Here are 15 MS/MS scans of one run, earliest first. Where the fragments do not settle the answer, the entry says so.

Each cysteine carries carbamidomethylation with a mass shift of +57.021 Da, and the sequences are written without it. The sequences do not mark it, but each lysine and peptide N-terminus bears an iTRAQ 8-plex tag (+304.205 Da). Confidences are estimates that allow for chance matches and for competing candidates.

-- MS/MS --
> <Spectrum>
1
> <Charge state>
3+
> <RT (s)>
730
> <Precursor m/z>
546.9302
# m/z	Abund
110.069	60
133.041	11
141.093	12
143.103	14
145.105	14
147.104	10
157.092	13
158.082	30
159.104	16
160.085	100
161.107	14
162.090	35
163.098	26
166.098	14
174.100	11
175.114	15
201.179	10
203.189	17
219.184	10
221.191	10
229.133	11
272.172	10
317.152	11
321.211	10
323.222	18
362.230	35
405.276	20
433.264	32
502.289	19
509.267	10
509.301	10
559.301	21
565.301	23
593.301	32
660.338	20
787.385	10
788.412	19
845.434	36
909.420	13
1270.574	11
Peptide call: GACHGQTGM[Oxidation]FPR - near certain, 99%
Explained intensity: 33% | Bonds covered: 6 of 11 | Observed mass: 1637.769 Da
Annotation: H immonium 110.069; b1 362.230; b2 433.264; b3 593.301; a3 565.301; y5-64 559.301; a2 405.276; y8 909.420; C(cam) immonium 133.041; b5 787.385; y2 272.172

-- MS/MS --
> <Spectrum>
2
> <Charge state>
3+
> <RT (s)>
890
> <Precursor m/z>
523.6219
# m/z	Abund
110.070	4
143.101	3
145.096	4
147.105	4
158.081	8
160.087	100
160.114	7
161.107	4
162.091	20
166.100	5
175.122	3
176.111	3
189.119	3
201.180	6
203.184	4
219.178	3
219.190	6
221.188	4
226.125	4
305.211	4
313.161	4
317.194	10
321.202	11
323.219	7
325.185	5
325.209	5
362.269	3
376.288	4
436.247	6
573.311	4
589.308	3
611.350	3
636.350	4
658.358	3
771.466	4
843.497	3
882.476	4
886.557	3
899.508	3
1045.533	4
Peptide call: MHPQIIQQNR - very likely, 90%
Explained intensity: 11% | Bonds covered: 5 of 9 | Observed mass: 1567.844 Da
Annotation: b1 436.247; H immonium 110.070; y7-17 882.476; intact tag 305.211; b2 573.311; y5 658.358; y1 175.122; y7 899.508

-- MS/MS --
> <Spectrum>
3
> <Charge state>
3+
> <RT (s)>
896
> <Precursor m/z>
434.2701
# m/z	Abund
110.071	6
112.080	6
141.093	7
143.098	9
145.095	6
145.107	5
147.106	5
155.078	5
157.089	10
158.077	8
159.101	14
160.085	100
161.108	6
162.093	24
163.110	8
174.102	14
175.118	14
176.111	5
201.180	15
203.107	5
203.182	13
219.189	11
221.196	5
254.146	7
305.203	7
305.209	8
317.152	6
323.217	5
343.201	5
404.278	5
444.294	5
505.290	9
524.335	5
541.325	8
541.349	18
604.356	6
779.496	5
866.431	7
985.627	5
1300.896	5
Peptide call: EAVRPGVLR - very likely, 90%
Explained intensity: 16% | Bonds covered: 5 of 8 | Observed mass: 1299.788 Da
Annotation: y5 541.349; y1 175.118; b2 505.290; intact tag 305.209; b3 604.356; y4 444.294; y7-17 779.496

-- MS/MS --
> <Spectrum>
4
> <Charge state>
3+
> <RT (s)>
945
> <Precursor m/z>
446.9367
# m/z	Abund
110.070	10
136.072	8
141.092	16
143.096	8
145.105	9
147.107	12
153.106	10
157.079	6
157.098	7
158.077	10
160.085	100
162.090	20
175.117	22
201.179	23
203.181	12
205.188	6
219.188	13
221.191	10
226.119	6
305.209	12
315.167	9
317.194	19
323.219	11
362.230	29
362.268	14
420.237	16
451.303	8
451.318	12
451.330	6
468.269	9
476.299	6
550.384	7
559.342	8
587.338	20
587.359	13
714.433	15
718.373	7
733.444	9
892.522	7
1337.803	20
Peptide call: GPQMAVK - very likely, 90%
Explained intensity: 17% | Bonds covered: 5 of 6 | Observed mass: 1337.788 Da
Annotation: b1 362.230; b3 587.338; y1 451.318; intact tag 305.209; a3 559.342; b4 718.373; y2 550.384

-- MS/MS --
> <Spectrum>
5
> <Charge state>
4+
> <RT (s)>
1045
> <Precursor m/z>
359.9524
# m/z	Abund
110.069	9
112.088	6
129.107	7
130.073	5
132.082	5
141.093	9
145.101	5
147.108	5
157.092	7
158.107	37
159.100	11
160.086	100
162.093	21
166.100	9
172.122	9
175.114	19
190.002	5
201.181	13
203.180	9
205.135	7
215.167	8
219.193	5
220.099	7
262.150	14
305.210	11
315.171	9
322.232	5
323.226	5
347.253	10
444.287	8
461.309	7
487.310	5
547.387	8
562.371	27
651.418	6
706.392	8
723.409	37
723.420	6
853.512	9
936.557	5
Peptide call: RFDLQNPSR - very likely, 90%
Explained intensity: 17% | Bonds covered: 3 of 8 | Observed mass: 1435.780 Da
Annotation: b3 723.409; y2 262.150; intact tag 305.210; b3-17 706.392; b1 461.309; R-17 immonium 112.088

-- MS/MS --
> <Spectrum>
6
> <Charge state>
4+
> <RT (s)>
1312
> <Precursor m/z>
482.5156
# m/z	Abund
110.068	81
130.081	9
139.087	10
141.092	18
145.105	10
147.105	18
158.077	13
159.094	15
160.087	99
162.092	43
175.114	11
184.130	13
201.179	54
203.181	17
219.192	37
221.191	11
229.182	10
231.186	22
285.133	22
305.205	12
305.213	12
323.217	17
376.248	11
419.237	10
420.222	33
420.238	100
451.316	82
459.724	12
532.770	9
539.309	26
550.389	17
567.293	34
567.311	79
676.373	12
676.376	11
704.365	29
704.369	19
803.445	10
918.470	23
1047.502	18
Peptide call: DFHVDEQTTVK - near certain, 99%
Explained intensity: 37% | Bonds covered: 8 of 10 | Observed mass: 1926.033 Da
Annotation: b1 420.238; y1 451.316; b2 567.311; b3 704.365; a2 539.309; b5 918.470; b6 1047.502; y2 550.389; intact tag 305.213; a3 676.373; b4 803.445

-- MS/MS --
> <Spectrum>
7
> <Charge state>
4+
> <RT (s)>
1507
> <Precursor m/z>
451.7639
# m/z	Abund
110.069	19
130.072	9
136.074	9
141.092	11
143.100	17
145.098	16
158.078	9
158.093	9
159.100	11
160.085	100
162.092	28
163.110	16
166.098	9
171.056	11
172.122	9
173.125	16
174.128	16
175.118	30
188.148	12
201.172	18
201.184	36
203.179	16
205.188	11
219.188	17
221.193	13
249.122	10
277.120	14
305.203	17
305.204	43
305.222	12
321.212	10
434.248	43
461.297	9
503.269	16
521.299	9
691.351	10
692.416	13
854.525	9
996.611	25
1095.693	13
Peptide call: ESSTVFELKR - very likely, 90%
Explained intensity: 20% | Bonds covered: 4 of 9 | Observed mass: 1803.026 Da
Annotation: b1 434.248; y1 175.118; y5 996.611; b2-18 503.269; y6 1095.693; b4-18 691.351; y1-17 158.093

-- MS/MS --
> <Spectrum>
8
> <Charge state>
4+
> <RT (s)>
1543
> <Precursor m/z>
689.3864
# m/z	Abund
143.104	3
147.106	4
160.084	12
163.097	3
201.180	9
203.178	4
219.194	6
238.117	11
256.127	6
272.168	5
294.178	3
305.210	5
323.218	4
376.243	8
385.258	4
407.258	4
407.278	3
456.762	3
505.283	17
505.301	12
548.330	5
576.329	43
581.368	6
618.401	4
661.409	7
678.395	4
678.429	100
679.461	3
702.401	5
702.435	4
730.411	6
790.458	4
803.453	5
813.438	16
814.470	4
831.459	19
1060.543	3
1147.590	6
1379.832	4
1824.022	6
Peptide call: AEAPGTVSSAAEGPKDPPVLPR - near certain, 99%
Explained intensity: 69% | Bonds covered: 11 of 21 | Observed mass: 2753.516 Da
Annotation: y6 678.429; b3 576.329; b6 831.459; b6-18 813.438; b2 505.301; internal PGT-18 238.117; b1 376.243; y6-17 661.409; y5 581.368; internal PGT 256.127; b5 730.411; a3 548.330; intact tag 305.210; y2 272.168; a6 803.453; y10 1379.832; y3 385.258; y12^2 790.458

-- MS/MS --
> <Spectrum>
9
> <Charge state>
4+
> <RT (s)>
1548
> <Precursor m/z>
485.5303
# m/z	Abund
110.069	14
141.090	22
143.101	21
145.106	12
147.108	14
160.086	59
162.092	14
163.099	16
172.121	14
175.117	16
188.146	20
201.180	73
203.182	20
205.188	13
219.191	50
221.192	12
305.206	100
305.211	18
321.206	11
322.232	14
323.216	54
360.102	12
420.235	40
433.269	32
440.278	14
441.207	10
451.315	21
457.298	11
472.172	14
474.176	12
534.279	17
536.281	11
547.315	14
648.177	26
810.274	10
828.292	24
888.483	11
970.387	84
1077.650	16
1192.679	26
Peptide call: QNSLDEDLIRK - very likely, 90%
Explained intensity: 13% | Bonds covered: 5 of 10 | Observed mass: 1938.092 Da
Annotation: b1 433.269; y7 1192.679; y1 451.315; intact tag 305.211; y6 1077.650; b2 547.315

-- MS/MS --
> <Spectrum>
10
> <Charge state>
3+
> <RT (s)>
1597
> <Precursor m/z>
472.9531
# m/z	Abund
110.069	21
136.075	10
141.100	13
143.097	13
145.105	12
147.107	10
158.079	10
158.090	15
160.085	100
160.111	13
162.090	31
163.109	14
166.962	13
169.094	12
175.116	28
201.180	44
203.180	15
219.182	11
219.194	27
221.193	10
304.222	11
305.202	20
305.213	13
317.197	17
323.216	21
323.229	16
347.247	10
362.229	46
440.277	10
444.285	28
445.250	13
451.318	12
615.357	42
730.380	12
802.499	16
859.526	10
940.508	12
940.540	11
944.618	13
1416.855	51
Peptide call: RLLDGLAQAR - very likely, 90%
Explained intensity: 25% | Bonds covered: 5 of 9 | Observed mass: 1415.837 Da
Annotation: precursor 1416.855; y6 615.357; y1 175.116; b4 802.499; y1-17 158.090; intact tag 305.213; y4 445.250; y7 730.380; b5 859.526

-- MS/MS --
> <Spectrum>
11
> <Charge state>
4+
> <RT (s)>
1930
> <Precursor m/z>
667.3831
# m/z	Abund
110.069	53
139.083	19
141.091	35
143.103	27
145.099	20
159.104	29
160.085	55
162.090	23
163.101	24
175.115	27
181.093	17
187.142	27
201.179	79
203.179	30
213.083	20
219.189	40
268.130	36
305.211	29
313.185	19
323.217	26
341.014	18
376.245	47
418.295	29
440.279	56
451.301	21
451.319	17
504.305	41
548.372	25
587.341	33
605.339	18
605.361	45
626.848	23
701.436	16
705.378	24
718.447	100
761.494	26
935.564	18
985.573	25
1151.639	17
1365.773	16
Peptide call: SFVLPSWMVEKM[Oxidation]RK - toss-up, 40%; else SFVLPSWM[Oxidation]VEKMRK - long shot, 20%
Localization is not certain.
Observed mass: 2665.503 Da
Annotation, taking the likeliest candidate: intact tag 305.211; b6 935.564; y1 451.319

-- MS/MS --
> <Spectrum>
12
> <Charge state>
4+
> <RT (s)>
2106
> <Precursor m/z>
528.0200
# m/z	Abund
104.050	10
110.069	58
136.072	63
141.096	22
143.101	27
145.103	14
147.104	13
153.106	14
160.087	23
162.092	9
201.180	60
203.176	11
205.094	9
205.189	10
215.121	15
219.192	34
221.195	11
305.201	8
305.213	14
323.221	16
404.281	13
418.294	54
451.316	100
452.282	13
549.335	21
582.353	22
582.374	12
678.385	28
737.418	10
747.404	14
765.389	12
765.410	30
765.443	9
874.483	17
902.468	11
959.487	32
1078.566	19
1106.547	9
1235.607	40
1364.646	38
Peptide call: LMESHGFEEYMK - near certain, 99%
Explained intensity: 55% | Bonds covered: 11 of 11 | Observed mass: 2108.051 Da
Annotation: y1 451.316; H immonium 110.069; b1 418.294; b8 1235.607; b9 1364.646; b6 959.487; b4 765.410; b3 678.385; y2 582.353; b2 549.335; a7 1078.566; intact tag 305.213; b4-18 747.404; b5 902.468; M immonium 104.050; a4 737.418; internal GF 205.094; b7 1106.547

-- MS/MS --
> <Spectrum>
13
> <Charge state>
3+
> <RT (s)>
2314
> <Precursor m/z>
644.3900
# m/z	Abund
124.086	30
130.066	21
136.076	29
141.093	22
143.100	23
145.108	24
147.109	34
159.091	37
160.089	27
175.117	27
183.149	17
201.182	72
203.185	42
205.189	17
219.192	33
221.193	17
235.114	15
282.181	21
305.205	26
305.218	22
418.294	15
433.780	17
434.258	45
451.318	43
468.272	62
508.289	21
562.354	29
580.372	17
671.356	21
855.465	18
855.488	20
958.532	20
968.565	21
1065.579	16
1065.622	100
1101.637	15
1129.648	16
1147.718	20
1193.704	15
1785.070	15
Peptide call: EKPLALYVFSR - near certain, 99%
Explained intensity: 31% | Bonds covered: 8 of 10 | Observed mass: 1930.148 Da
Annotation: y9 1065.622; b1 434.258; Y immonium 136.076; y1 175.117; y4 508.289; y5 671.356; y8 968.565; internal PLA 282.181; b5 1147.718; y7 855.465; b2^2 433.780

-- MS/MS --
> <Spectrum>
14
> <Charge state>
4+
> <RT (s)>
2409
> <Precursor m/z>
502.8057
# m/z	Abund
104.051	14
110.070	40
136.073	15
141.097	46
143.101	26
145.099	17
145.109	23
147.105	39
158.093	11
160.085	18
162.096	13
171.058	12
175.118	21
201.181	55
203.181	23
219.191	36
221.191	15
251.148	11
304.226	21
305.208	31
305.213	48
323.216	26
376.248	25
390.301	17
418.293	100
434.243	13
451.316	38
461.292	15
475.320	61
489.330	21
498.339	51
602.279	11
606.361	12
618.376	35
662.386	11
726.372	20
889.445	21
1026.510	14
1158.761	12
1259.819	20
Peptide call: IAEMTDIKPILR - near certain, 99%
Explained intensity: 33% | Bonds covered: 7 of 11 | Observed mass: 2007.194 Da
Annotation: b1 418.293; y4 498.339; intact tag 305.213; b3 618.376; y1 175.118; b2 489.330; y8 1259.819; a1 390.301; M immonium 104.051; y7 1158.761; y1-17 158.093

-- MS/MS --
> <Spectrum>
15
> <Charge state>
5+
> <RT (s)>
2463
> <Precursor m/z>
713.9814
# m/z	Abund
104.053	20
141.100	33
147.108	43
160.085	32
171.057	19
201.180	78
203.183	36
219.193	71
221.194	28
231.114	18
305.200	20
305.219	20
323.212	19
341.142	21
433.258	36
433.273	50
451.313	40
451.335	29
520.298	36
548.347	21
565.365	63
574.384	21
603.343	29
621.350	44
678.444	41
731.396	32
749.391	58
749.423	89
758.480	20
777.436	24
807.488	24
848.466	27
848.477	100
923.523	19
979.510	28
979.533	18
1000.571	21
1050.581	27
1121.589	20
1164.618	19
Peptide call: QSTQVMAASMSAFDPLKNQDEINK - near certain, 99%
Explained intensity: 50% | Bonds covered: 13 of 23 | Observed mass: 3564.871 Da
Annotation: b5 848.477; b4 749.423; y2 565.365; b1 433.273; b3 621.350; y3 678.444; y1 451.313; b2 520.298; b4-18 731.396; b3-18 603.343; b6 979.510; y6 1050.581; y4 807.488; internal PLKNQD 1000.571; M immonium 104.053; b8 1121.589; y7 1164.618; internal VM 231.114

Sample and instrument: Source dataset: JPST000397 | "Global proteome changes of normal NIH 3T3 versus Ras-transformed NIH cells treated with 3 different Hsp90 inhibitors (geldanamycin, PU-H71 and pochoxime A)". Biological source: Mus musculus. An isogenic pair of normal and Ras-transformed NIH-3T3 mouse fibroblasts was used to test how three chemically different Hsp90 inhibitors (geldanamycin, PU-H71, pochoxime A) change the proteome, and whether transformed cells are more sensitive. Cells were treated at IC25 doses or with DMSO for 24 h, and the eight conditions were multiplexed with iTRAQ 8-plex in three biological experiments, each fractionated before LC-MS/MS. The sample: material: cultured fibroblast cells; time: 24 h treatment; medium: DMEM with 10% fetal bovine serum; mixed in run: normal NIH-3T3 and Ras-transformed NIH-3T3 cells treated with vehicle (DMSO), geldanamycin, PU-H71 or pochoxime A. The peptides result from digestion with trypsin. Instrument = TripleTOF 5600.